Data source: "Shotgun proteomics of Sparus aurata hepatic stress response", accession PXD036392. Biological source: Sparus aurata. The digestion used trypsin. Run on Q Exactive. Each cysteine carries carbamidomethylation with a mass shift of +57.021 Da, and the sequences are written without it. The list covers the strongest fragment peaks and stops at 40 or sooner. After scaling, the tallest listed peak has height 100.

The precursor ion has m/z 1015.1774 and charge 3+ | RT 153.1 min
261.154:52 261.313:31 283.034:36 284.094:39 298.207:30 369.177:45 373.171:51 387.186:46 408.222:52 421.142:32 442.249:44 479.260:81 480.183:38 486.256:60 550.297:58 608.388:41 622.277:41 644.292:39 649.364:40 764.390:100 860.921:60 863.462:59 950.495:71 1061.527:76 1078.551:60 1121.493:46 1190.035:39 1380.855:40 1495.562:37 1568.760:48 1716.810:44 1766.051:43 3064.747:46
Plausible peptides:
- VGTDILEEEITKFEDFVQSVDVAAFNK: 90%
PTMs: none
Calculated mass: 3042.5074 Da
Matched intensity: 53%
Source protein: Eukaryotic translation elongation factor 1 delta a (guanine nucleotide exchange protein) (eef1da, A0A671VHR0)
Peak assignments:
y2 261.154
b4 373.171
int. GTDI 387.186
y3 408.222
y4 479.260
b5 486.256
y5 550.297
y6 649.364
y7 764.390
y8 863.462
y9 950.495
y10-NH3 1061.527
y10 1078.551
y14 1568.760